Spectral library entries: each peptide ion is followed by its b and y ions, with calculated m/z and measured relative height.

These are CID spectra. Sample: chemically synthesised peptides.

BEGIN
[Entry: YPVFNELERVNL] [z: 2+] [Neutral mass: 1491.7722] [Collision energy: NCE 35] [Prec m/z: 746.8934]
|m/z|Abund|annotation|
|:---|:---|:---|
|246.1448|8.51|y2|
|261.1234|16.92|b2|
|345.2133|3.64|y3|
|360.1918|18.63|b3|
|372.2242|0.88|y6++|
|436.7455|0.04|y7++|
|501.3144|46.44|y4|
|507.2602|12.68|b4|
|567.3011|1.43|y9++|
|574.7904|39.84|b9++|
|616.8353|4.05|y10++|
|621.3031|8.99|b5|
|624.3246|48.46|b10++|
|630.3569|40.11|y5|
|665.3617|52.39|y11++|
|681.3461|85.21|b11++|
|743.4410|0.38|y6|
|750.3457|1.12|b6|
|863.4298|6.03|b7|
|872.4836|28.30|y7|
|986.5266|72.95|y8|
|992.4724|11.27|b8|
|1133.5950|100.00|y9|
|1148.5735|13.59|b9|
|1232.6633|33.18|y10|
|1247.6418|39.82|b10|
|1329.7162|3.48|y11|
|1361.6848|0.77|b11|
END

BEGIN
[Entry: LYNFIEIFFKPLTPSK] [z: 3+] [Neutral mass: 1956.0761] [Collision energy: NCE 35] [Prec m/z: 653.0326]
|m/z|Abund|annotation|
|:---|:---|:---|
|234.1448|1.28|y2|
|273.1683|0.03|y5++|
|277.1547|5.94|b2|
|321.6947|0.35|y6++|
|331.1976|0.80|y3|
|385.7422|0.45|y7++|
|391.1976|2.69|b3|
|432.2453|0.27|y4|
|459.2764|1.08|y8++|
|532.8106|2.35|y9++|
|538.2660|3.43|b4|
|545.3293|0.34|y5|
|589.3526|3.81|y10++|
|642.3821|5.00|y6|
|658.3579|0.11|b10++|
|710.4160|19.21|y12++|
|763.4263|0.38|b12++|
|770.4771|0.68|y7|
|780.3926|1.06|b6|
|783.9501|17.66|y13++|
|813.9501|0.11|b13++|
|840.9716|100.00|y14++|
|862.4766|0.12|b14++|
|893.4767|0.45|b7|
|905.9926|0.30|b15++|
|917.5455|0.60|y8|
|922.5033|11.00|y15++|
|1040.5452|0.38|b8|
|1064.6139|0.83|y9|
|1177.6980|0.14|y10|
|1187.6135|0.55|b9|
|1306.7406|0.03|y11|
|1315.7085|0.19|b10|
|1419.8246|0.02|y12|
END

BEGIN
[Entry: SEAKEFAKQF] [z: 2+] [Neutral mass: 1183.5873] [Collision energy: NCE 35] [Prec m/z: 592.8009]
|m/z|Abund|annotation|
|:---|:---|:---|
|217.0819|17.14|b2|
|288.1190|7.46|b3|
|294.1448|19.74|y2|
|346.6661|1.00|b6++|
|382.1847|0.12|b7++|
|385.1976|0.39|y6++|
|416.2140|4.55|b4|
|422.2398|15.89|y3|
|446.2322|4.94|b8++|
|449.2451|5.24|y7++|
|484.7636|100.00|y8++|
|493.2769|13.34|y4|
|510.2614|64.31|b9++|
|545.2566|16.08|b5|
|549.2849|3.85|y9++|
|640.3453|14.25|y5|
|692.3250|19.17|b6|
|763.3621|34.72|b7|
|769.3879|21.22|y6|
|891.4570|78.81|b8|
|897.4828|6.57|y7|
|968.5200|13.11|y8|
|1019.5156|1.60|b9|
END

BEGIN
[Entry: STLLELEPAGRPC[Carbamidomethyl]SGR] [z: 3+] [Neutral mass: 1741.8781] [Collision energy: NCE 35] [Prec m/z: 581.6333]
|m/z|Abund|annotation|
|:---|:---|:---|
|175.1190|0.99|y1|
|189.0870|1.54|b2|
|232.1404|0.37|y2|
|240.1052|0.37|y4++|
|288.6316|3.13|y5++|
|302.1711|6.34|b3|
|319.1725|0.87|y3|
|366.6821|3.08|y6++|
|395.1928|3.41|y7++|
|415.2551|13.10|b4|
|479.2031|40.50|y4|
|479.2378|40.50|y9++|
|543.7591|27.93|y10++|
|544.2977|34.57|b5|
|576.2559|27.17|y5|
|600.3011|64.65|y11++|
|632.8484|3.00|b12++|
|657.3818|11.57|b6|
|664.8224|100.00|y12++|
|712.8638|0.66|b13++|
|721.3644|69.97|y13++|
|732.3570|1.43|y6|
|756.3798|2.53|b14++|
|777.9065|28.54|y14++|
|784.8905|1.24|b15++|
|786.4244|41.14|b7|
|789.3784|2.07|y7|
|828.4303|0.89|y15++|
|883.4771|0.63|b8|
|954.5142|0.33|b9|
|1011.5357|0.36|b10|
|1167.6368|0.73|b11|
END

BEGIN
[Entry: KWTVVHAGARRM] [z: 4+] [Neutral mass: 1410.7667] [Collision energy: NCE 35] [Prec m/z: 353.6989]
|m/z|Abund|annotation|
|:---|:---|:---|
|150.0583|0.32|y1|
|153.5834|0.20|y2++|
|178.4374|0.06|y4+++|
|197.4446|1.29|y5+++|
|208.6183|0.74|b3++|
|251.1465|0.74|b6+++|
|258.1525|0.65|b4++|
|267.1525|74.61|y4++|
|293.8327|0.69|b8+++|
|295.6632|0.60|y5++|
|306.1594|1.23|y2|
|307.6867|1.32|b5++|
|315.1815|1.92|b2|
|317.5117|47.41|b9+++|
|369.5454|4.20|b10+++|
|376.2161|13.21|b6++|
|411.7347|2.55|b7++|
|428.5645|100.00|y11+++|
|449.2454|95.90|y8++|
|462.2606|0.50|y3|
|498.7796|66.70|y9++|
|515.2977|21.24|b4|
|533.2977|0.44|y4|
|549.3035|39.70|y10++|
|590.3192|0.76|y5|
|614.3661|8.06|b5|
|642.3431|0.10|y11++|
|661.3563|0.27|y6|
|751.4250|0.06|b6|
|798.4152|0.01|y7|
|897.4836|0.01|y8|
|996.5520|0.01|y9|
END

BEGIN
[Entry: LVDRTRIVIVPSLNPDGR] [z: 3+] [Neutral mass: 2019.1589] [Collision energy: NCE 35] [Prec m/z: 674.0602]
|m/z|Abund|annotation|
|:---|:---|:---|
|213.1598|0.42|b2|
|232.1404|10.38|y2|
|293.1714|0.21|b5++|
|328.1867|0.40|b3|
|336.1772|0.30|y6++|
|347.1674|0.63|y3|
|371.2219|2.42|b6++|
|427.7640|1.68|b7++|
|428.2196|2.46|y8++|
|444.2201|1.79|y4|
|477.2982|3.23|b8++|
|477.7538|3.23|y9++|
|484.2878|0.66|b4|
|533.8402|4.66|b9++|
|534.2958|2.84|y10++|
|558.2631|1.47|y5|
|583.3744|10.78|b10++|
|583.8300|10.78|y11++|
|585.3355|3.59|b5|
|640.3721|1.72|y12++|
|675.4168|0.05|b12++|
|718.4226|1.60|y13++|
|731.9589|6.67|b13++|
|758.3792|2.50|y7|
|768.9465|1.99|y14++|
|788.9803|11.20|b14++|
|837.5067|4.15|b15++|
|846.9970|2.43|y15++|
|854.5207|1.29|b7|
|855.4319|13.79|y8|
|895.0201|100.00|b16++|
|904.5105|0.98|y16++|
|923.5309|3.56|b17++|
|953.5891|0.85|b8|
|954.5003|2.57|y9|
|1066.6731|0.39|b9|
|1067.5844|0.88|y10|
|1165.7416|0.73|b10|
|1166.6528|0.97|y11|
|1279.7368|0.24|y12|
END

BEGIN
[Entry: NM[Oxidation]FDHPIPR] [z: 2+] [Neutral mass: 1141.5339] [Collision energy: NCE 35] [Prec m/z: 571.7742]
|m/z|Abund|annotation|
|:---|:---|:---|
|175.1190|6.58|y1|
|262.0856|21.59|b2|
|272.1717|25.68|y2|
|310.1874|5.15|y5++|
|331.1236|0.65|b5++|
|367.7008|1.28|y6++|
|385.2558|4.49|y3|
|409.1540|3.33|b3|
|436.1920|100.00|b7++|
|441.2350|14.82|y7++|
|482.3085|75.24|y4|
|514.7527|21.22|y8++|
|524.1810|16.89|b4|
|619.3674|49.85|y5|
|661.2399|26.34|b5|
|734.3944|12.92|y6|
|758.2927|2.04|b6|
|871.3767|21.92|b7|
|881.4628|27.83|y7|
|968.4294|2.74|b8|
END

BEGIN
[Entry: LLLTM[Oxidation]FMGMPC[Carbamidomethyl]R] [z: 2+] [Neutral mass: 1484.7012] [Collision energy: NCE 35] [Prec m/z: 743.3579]
|m/z|Abund|annotation|
|:---|:---|:---|
|227.1754|2.30|b2|
|335.1496|1.73|y2|
|340.2595|2.18|b3|
|376.1560|0.30|y6++|
|432.2024|100.00|y3|
|441.3072|3.10|b4|
|449.6902|0.83|y7++|
|523.2079|2.03|y8++|
|563.2429|13.82|y4|
|573.7318|4.43|y9++|
|588.3425|5.66|b5|
|620.2643|35.82|y5|
|630.2738|20.07|y10++|
|686.8159|4.74|y11++|
|735.4109|25.98|b6|
|751.3048|10.87|y6|
|866.4514|15.59|b7|
|898.3732|16.31|y7|
|923.4729|13.53|b8|
|1045.4086|8.53|y8|
|1054.5134|71.53|b9|
|1146.4563|15.61|y9|
|1151.5662|1.79|b10|
|1259.5404|6.90|y10|
|1311.5968|3.26|b11|
|1372.6244|0.54|y11|
END

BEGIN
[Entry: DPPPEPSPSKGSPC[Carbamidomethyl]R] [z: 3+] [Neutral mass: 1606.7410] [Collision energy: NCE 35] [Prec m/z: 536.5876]
|m/z|Abund|annotation|
|:---|:---|:---|
|168.0784|0.09|y2++|
|175.1190|1.28|y1|
|213.0870|5.28|b2|
|216.6048|0.25|y3++|
|260.1208|0.07|y4++|
|288.6316|0.23|y5++|
|310.1397|4.20|b3|
|335.1496|0.04|y2|
|352.6790|0.21|y6++|
|396.1951|0.09|y7++|
|407.1925|0.13|b4|
|432.2024|1.14|y3|
|444.7214|1.90|y8++|
|488.2375|0.24|y9++|
|516.7535|0.64|b10++|
|519.2344|1.43|y4|
|545.2642|0.26|b11++|
|576.2559|1.84|y5|
|588.7802|0.54|b12++|
|601.2852|0.51|y11++|
|633.2878|0.08|b6|
|637.3066|0.01|b13++|
|649.8115|26.35|y12++|
|698.3379|100.00|y13++|
|704.3508|0.20|y6|
|717.3219|23.88|b14++|
|720.3199|0.44|b7|
|746.8643|0.11|y14++|
|817.3727|0.01|b8|
|888.4356|0.28|y8|
|904.4047|0.31|b9|
|1032.4996|0.08|b10|
|1072.5204|0.14|y10|
|1176.5531|0.01|b12|
END

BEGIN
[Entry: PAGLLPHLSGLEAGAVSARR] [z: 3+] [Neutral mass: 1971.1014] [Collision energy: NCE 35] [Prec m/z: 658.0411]
|m/z|Abund|annotation|
|:---|:---|:---|
|226.1186|5.17|b3|
|245.1482|0.73|y4++|
|294.6824|0.39|y5++|
|330.2010|0.36|y6++|
|331.2201|0.20|y2|
|339.2027|9.19|b4|
|394.2303|1.01|y8++|
|400.2449|0.34|b8++|
|402.2572|0.73|y3|
|452.2867|9.56|b5|
|472.2716|1.10|b10++|
|489.2892|0.96|y4|
|515.2936|0.95|y10++|
|549.3395|1.06|b6|
|587.3204|5.66|y12++|
|588.3576|1.66|y5|
|593.3350|2.46|b12++|
|628.8535|5.08|b13++|
|643.8624|4.96|y13++|
|686.3984|0.69|b7|
|712.3918|2.00|y14++|
|716.4162|10.16|y7|
|742.4170|0.81|b16++|
|760.9182|100.00|y15++|
|785.9330|1.26|b17++|
|787.4533|1.14|y8|
|799.4825|1.75|b8|
|817.4603|23.90|y16++|
|821.4516|0.49|b18++|
|886.5145|2.05|b9|
|899.5021|1.76|b19++|
|902.5131|19.95|y18++|
|916.4959|1.40|y9|
|938.0316|4.46|y19++|
|943.5359|2.81|b10|
|1029.5800|0.44|y10|
|1056.6200|0.87|b11|
|1086.6014|0.15|y11|
|1185.6626|0.41|b12|
|1286.7175|0.04|y13|
|1313.7212|0.04|b14|
END

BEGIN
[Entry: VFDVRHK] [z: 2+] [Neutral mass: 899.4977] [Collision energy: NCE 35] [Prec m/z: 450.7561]
|m/z|Abund|annotation|
|:---|:---|:---|
|147.1128|11.00|y1|
|247.1441|22.47|b2|
|270.1743|7.22|y4++|
|284.1717|7.59|y2|
|309.1739|4.46|b5++|
|327.6877|23.19|y5++|
|362.1711|28.54|b3|
|377.7034|14.42|b6++|
|401.2219|75.00|y6++|
|440.2728|15.32|y3|
|461.2395|3.08|b4|
|539.3412|35.91|y4|
|617.3406|11.27|b5|
|654.3682|100.00|y5|
|754.3995|49.02|b6|
|801.4366|11.49|y6|
END

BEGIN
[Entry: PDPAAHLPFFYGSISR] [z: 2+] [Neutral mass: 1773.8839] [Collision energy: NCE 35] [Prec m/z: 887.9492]
|m/z|Abund|annotation|
|:---|:---|:---|
|262.1510|0.16|y2|
|310.1397|0.20|b3|
|375.2350|0.47|y3|
|381.1768|0.97|b4|
|400.2085|0.08|b8++|
|452.2140|2.57|b5|
|462.2671|2.69|y4|
|473.7427|0.41|b9++|
|519.2885|1.51|y5|
|547.2769|0.20|b10++|
|589.2729|7.73|b6|
|593.8164|0.12|y10++|
|628.8086|0.26|b11++|
|657.3193|0.25|b12++|
|682.3519|2.78|y6|
|697.8644|1.08|y12++|
|702.3569|25.15|b7|
|733.3830|0.76|y13++|
|757.3774|0.81|b14++|
|781.9094|100.00|y14++|
|799.4097|0.90|b8|
|829.4203|1.41|y7|
|839.4229|1.27|y15++|
|946.4781|0.72|b9|
|976.4887|1.50|y8|
|1073.5415|53.66|y9|
|1093.5465|2.04|b10|
|1186.6255|12.36|y10|
|1256.6099|0.72|b11|
|1313.6313|0.30|b12|
|1323.6844|8.34|y11|
|1394.7216|1.86|y12|
|1400.6633|0.11|b13|
|1465.7587|0.27|y13|
|1513.7474|0.60|b14|
|1562.8114|0.28|y14|
|1600.7794|0.28|b15|
END